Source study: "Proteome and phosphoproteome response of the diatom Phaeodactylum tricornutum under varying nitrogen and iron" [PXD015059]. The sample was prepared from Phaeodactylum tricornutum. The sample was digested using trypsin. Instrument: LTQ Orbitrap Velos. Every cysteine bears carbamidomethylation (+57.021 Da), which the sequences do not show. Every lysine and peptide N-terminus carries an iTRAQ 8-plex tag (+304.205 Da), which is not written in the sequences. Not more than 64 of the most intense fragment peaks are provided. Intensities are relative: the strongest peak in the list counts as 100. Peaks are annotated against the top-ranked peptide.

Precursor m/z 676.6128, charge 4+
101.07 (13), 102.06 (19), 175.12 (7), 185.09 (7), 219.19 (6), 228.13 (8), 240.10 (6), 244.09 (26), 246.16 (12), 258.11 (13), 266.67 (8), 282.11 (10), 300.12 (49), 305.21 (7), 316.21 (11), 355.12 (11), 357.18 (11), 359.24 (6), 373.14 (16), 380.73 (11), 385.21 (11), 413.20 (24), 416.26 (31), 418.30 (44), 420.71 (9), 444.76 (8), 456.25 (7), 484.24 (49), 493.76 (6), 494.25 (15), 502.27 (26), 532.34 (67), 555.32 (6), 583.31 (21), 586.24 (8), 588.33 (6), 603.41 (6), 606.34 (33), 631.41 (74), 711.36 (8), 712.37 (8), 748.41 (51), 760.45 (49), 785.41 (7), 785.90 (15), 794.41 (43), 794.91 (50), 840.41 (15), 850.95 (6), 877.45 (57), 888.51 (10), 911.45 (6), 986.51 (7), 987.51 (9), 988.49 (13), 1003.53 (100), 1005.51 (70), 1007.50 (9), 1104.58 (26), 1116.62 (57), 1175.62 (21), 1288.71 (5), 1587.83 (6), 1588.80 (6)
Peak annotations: y1 (175.12); y2 (246.16); y3 (359.24); y4 (416.26); y5 (606.34); y7 (748.41); y8 (877.45); y9 (1005.51); y10 (1104.58); y11 (1175.62); y12 (1288.71); y15++ (794.41); y16++ (850.95); b1 (418.30); b2 (532.34); b3 (631.41); b4 (760.45); b5 (888.51); b6 (1003.53); b7 (1116.62); y9-H2O (987.51); y9-NH3 (988.49); y9-H2O++ (494.25); b6-NH3 (986.51); a3 (603.41); internal PS (185.09); internal VQ (228.13); internal EQ-H2O (240.10); internal QD (244.09); internal EQ (258.11); internal PSD-H2O (282.11); internal PSD (300.12); internal EQD-H2O (355.12); internal VEQ (357.18); internal EQD (373.14); internal DLPS (413.20); internal PSDLA (484.24); internal PSDLAV (583.31); Q immonium (101.07); E immonium (102.06); whole tag (305.21); y15++ iso1 (794.91)
ID: INVEQDLPSDLAVQEAAW(+3.99)GLAR (probable, 90%)
Calculated monoisotopic mass: 2702.4182 Da; Precursor error: +1.4 ppm; Intensity explained: 85%; Bonds covered: 18 of 21; Protein match: Fructose-bisphosphate aldolase (PTTT1_LOCUS32961, A0A8J9TRB0); Protein positions: 96-117; Taxon: Phaeodactylum tricornutum; Precursor neutral mass: 2702.422 Da; Order taken from the database: P8-D10